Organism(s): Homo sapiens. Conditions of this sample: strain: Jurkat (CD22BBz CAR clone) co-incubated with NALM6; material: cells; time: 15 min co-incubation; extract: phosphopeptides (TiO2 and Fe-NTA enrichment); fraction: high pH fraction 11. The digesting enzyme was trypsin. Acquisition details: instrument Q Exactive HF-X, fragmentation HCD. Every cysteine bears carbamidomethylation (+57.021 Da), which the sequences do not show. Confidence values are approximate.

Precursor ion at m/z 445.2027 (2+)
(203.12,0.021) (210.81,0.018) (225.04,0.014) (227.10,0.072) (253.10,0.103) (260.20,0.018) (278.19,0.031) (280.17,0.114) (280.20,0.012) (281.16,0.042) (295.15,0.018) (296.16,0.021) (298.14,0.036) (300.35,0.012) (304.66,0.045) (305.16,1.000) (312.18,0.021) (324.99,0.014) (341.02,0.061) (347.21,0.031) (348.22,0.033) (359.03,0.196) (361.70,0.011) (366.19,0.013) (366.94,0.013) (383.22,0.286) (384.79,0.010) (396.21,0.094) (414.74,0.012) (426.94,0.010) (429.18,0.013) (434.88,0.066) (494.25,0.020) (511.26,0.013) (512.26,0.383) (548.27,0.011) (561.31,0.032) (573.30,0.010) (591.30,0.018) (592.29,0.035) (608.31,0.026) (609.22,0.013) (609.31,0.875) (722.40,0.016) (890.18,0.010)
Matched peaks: y2 +MR[+6.0201] at 312.18 | y3 +A at 383.22 | y4 +E at 512.26 | y5 +P at 609.31 | y5 2+ at 305.16 | y6 +L at 722.40 | y6 2+ at 361.70 | y2-NH3 at 295.15 | y3-NH3 at 366.19 | y4-H2O at 494.25 | y5-H2O at 591.30 | y5-NH3 at 592.29 | y5-H2O 2+ at 296.16 | b3-H3PO4 at 280.17 | a2 at 253.10 | precursor-H3PO4 2+ at 396.21 | internal-PE at 227.10 | internal-PEA at 298.14
Candidate peptides:
1) S[+79.9663]LPEAMR[+6.0201] | confident, 99%
Mods: phosphorylation on S1 and a heavy SILAC label on R7 | Elemental formula: C27[13C]6H59N10O14PS | Calculated mass: 888.3872 Da | Mass error: +4.1 ppm | Explained intensity: 80% | Bonds covered: 5 of 6 | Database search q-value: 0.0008 | From protein: Microtubule organization protein AKNA (AKNA, Q7Z591) | Taxon: Homo sapiens | Order taken from the database: M6-R7